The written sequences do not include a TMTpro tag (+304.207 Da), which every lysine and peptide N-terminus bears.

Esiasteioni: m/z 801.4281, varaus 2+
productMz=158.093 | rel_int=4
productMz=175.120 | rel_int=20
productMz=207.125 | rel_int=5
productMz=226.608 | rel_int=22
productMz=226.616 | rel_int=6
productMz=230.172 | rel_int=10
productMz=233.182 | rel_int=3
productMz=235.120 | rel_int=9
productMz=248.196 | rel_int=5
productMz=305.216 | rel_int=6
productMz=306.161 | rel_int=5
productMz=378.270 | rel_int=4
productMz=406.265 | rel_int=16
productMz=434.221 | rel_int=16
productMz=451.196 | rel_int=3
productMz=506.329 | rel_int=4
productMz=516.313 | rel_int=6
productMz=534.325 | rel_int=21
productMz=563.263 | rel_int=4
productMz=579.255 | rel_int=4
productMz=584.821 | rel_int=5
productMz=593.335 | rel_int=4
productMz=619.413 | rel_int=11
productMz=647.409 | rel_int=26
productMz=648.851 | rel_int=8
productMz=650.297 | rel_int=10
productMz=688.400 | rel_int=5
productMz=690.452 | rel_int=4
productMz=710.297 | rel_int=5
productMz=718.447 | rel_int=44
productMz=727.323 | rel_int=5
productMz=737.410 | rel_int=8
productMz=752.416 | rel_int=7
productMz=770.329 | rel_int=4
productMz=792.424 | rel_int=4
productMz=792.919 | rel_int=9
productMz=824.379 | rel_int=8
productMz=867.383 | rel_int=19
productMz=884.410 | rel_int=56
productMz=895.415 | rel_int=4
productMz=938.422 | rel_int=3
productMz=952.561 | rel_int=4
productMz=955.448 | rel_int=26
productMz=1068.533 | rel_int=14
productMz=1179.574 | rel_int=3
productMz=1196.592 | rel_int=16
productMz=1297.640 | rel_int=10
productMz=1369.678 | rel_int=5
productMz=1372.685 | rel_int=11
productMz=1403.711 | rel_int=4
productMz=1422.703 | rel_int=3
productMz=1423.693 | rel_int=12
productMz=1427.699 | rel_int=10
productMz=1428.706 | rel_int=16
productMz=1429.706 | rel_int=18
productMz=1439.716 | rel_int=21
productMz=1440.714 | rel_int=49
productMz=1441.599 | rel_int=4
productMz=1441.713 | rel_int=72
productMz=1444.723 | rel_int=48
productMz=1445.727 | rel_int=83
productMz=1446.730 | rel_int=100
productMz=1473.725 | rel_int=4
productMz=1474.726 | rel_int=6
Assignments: 175.120 [y1], 306.161 [y2], 434.221 [y3], 563.263 [y4], 650.297 [y5], 884.410 [y7], 955.448 [y8], 1068.533 [y9], 1196.592 [y10], 406.265 [b1], 534.325 [b2], 647.409 [b3], 718.447 [b4], 952.561 [b6], 584.821 [b8^2], 648.851 [b9^2], 158.093 [y1-17], 770.329 [y6-17], 867.383 [y7-17], 938.422 [y8-17], 1179.574 [y10-17], 516.313 [b2-18], 378.270 [a1], 506.329 [a2], 619.413 [a3], 690.452 [a4], 792.424 [precursor-18^2], 792.919 [precursor-17^2], 451.196 [int PHSE], 579.255 [int PHSEQ], 710.297 [int PHSEQM], 305.216 [whole tag]
Potential peptides:
* TQLAPHSEQMR	99%
Molecular formula: C61[13C]7H113N19[15N]2O21S | Precursor error: +6.3 ppm | Matched intensity: 40% | Bond coverage: 9 of 10 | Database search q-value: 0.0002 | Measured neutral mass: 1600.842 Da

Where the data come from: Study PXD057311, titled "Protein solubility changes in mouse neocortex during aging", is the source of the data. Species of origin: Mus musculus. Neocortex tissue fractions run on short gels, in-gel trypsin digestion, TMT 18-plex labelling, pooling, basic pH reverse phase fractionation, nano C18 LC-MS/MS (90 min gradient) in data-dependent HCD mode on an Orbitrap. Sample details: run type: fraction series; material: neocortex; fraction: basic pH fraction 54. The digesting enzyme was trypsin. Setup: Orbitrap Exploris 480, HCD.